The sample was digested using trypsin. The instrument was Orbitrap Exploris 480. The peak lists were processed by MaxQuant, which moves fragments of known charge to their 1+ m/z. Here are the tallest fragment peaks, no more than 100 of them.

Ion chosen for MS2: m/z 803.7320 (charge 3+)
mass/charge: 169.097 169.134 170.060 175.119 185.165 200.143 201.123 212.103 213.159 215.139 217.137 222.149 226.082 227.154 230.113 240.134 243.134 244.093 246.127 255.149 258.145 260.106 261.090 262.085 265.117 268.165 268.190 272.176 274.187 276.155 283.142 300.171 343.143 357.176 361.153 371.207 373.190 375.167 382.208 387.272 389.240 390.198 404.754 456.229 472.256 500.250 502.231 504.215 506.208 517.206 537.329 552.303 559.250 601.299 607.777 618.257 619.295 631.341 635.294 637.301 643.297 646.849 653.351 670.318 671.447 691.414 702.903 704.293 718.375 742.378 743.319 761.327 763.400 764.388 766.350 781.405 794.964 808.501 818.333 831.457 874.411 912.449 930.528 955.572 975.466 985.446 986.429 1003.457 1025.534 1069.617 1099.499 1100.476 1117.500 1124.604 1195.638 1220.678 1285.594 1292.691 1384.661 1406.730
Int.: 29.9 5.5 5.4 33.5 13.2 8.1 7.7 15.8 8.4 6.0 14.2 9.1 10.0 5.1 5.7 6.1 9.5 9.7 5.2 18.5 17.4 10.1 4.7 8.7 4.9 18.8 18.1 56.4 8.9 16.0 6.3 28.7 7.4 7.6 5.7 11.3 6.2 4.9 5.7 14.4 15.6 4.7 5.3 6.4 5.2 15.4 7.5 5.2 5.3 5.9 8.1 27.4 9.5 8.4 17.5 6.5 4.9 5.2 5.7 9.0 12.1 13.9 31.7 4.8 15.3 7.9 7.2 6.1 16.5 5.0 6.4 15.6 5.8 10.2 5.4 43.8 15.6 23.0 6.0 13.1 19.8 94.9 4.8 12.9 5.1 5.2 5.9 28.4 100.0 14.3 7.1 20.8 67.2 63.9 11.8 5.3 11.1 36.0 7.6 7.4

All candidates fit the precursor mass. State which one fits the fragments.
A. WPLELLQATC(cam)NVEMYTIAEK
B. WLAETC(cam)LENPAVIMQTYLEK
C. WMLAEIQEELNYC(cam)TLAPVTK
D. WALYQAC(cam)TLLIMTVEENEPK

Choose B, WLAETC(cam)LENPAVIMQTYLEK.

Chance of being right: 99%
Ion assignments: 169.097 = internal-PA; 185.165 = internal-VI-CO; 212.103 = internal-NP; 213.159 = internal-VI; 215.139 = internal-LE-CO; 226.082 = internal-EN-H2O; 230.113 = internal-QT; 243.134 = internal-LE; 244.093 = internal-EN; 258.145 = y2-H2O; 260.106 = internal-MQ; 262.085 = internal-TC(cam); 265.117 = internal-TY; 268.165 = internal-PAV; 272.176 = a2; 276.155 = y2; 283.142 = internal-NPA; 300.171 = b2; 343.143 = internal-MQT-H2O; 357.176 = internal-LEN; 361.153 = internal-MQT; 371.207 = b3; 373.190 = internal-IMQ; 375.167 = internal-TC(cam)L; 382.208 = internal-NPAV; 389.240 = y3; 472.256 = a4; 500.250 = b4; 504.215 = internal-ETC(cam)L; 517.206 = internal-C(cam)LEN; 552.303 = y4; 601.299 = b5; 646.849 = y11²⁺; 653.351 = y5; 743.319 = b6-H2O; 761.327 = b6; 763.400 = y6-H2O; 764.388 = y6-NH3; 781.405 = y6; 874.411 = b7; 912.449 = y7; 975.466 = a8; 985.446 = b8-H2O; 1003.457 = b8; 1025.534 = y8; 1100.476 = b9-NH3; 1117.500 = b9; 1124.604 = y9; 1195.638 = y10; 1285.594 = b11; 1292.691 = y11; 1384.661 = b12; 1406.730 = y12